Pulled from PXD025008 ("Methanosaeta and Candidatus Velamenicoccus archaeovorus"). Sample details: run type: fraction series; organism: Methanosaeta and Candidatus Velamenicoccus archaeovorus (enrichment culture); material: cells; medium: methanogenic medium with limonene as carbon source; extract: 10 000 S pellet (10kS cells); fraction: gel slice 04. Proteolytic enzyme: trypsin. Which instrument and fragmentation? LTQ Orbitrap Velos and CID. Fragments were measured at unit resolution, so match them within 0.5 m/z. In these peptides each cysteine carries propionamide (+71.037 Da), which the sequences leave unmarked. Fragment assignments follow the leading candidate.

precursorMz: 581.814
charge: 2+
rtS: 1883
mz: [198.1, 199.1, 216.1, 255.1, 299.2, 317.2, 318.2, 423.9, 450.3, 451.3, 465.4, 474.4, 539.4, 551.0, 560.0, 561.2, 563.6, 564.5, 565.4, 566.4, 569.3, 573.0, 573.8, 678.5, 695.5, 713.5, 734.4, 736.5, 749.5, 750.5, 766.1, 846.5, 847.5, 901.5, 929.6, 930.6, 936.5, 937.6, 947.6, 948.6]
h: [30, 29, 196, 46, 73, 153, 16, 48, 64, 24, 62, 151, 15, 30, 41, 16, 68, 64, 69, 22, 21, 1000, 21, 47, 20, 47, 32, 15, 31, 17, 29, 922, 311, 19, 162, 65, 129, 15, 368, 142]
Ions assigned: 450.3 [y4], 565.4 [y5 +D], 678.5 [y6 +L], 749.5 [y7 +A], 846.5 [y8 +P], 423.9 [y8^2+], 947.6 [y9 +T], 474.4 [y9^2+], 216.1 [b2 +SK], 317.2 [b3 +T], 713.5 [b7], 929.6 [y9-H2O], 198.1 [b2-H2O], 299.2 [b3-H2O], 695.5 [b7-H2O], 573.0 [precursor-H2O^2+], 451.3 [y4 isotope], 566.4 [y5 isotope], 750.5 [y7 isotope], 847.5 [y8 isotope], 948.6 [y9 isotope]
Proposed sequence: SKTPALDAFGR
Estimated confidence: confident
Modified residues: none
Elemental formula: C51H83N15O16
Matched intensity: 84%
Backbone bonds with an ion: 6 of 10
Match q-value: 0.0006
Observed mass: 1161.613 Da